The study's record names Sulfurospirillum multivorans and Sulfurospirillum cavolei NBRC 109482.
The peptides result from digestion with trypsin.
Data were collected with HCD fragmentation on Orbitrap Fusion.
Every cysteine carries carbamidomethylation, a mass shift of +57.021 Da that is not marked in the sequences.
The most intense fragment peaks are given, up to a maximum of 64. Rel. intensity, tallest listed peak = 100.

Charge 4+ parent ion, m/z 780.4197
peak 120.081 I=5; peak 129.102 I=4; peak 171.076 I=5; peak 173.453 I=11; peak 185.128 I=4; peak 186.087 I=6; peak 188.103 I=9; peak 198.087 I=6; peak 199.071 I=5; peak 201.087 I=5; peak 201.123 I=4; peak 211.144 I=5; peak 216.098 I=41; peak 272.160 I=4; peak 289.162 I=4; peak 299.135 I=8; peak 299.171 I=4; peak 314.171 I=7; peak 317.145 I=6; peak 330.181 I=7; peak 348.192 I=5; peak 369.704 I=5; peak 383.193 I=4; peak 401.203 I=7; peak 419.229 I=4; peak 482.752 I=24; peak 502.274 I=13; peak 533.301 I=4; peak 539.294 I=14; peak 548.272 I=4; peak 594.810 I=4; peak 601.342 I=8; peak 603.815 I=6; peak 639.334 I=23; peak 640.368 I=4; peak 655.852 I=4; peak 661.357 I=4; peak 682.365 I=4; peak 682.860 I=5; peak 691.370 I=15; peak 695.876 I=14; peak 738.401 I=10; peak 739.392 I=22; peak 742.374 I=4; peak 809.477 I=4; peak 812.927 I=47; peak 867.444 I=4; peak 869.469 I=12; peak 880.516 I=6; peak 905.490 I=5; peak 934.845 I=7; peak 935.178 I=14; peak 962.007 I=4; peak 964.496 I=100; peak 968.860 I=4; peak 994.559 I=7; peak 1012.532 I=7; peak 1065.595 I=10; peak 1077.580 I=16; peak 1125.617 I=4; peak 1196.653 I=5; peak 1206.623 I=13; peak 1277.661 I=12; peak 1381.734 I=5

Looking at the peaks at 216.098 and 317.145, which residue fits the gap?
The two peaks differ by 101.047; this matches threonine (T), residue mass 101.048.

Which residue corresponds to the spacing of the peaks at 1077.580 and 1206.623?
Measured gap 129.043 versus residue mass 129.043: a match to glutamate (E).

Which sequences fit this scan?
- NTTPLLKEDIANAIFSLAELPEHVNVNR	0.99

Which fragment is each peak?
Imm-F: 120.081
int(IA): 185.128
int(AN): 186.087
a2: 188.103
b2-H2O: 198.087
b2-NH3: 199.071
int(AE): 201.087
int(SL): 201.123
int(PL): 211.144
b2: 216.098
int(SLA): 272.160
y2: 289.162
b3-H2O: 299.135
int(IAN): 299.171
int(LAE): 314.171
b3: 317.145
int(IFS-H2O): 330.181
int(IFS): 348.192
y6++: 369.704
int(SLAE): 401.203
int(AIFS): 419.229
y8++: 482.752
y4: 502.274
y9++: 539.294
y10-H2O++: 594.810
y5: 601.342
y10++: 603.815
y11++: 639.334
b6: 640.368
b12++: 655.852
b13-H2O++: 682.365
b13-NH3++: 682.860
b13++: 691.370
y12++: 695.876
y6: 738.401
y13++: 739.392
y14++: 812.927
y7: 867.444
y15++: 869.469
y25+++: 934.845
y25+++ isotope: 935.178
y17++: 962.007
y8: 964.496
b9: 1012.532
y9: 1077.580
b10: 1125.617
b11: 1196.653
y10: 1206.623
y11: 1277.661
b13: 1381.734

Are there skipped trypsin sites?
1: after K7.

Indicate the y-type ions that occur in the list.
y2, y4, y5, y6, y7, y8, y9, y10, y11, y12, y13, y14, y15, y17 and y25.

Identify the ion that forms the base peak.
The peak at m/z 964.496 is the ion y8, which here means the last 8 residues (PEHVNVNR), charge 1+.

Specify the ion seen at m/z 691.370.
For m/z 691.370, the assignment is b13++: the first 13 residues (NTTPLLKEDIANA), charge 2+.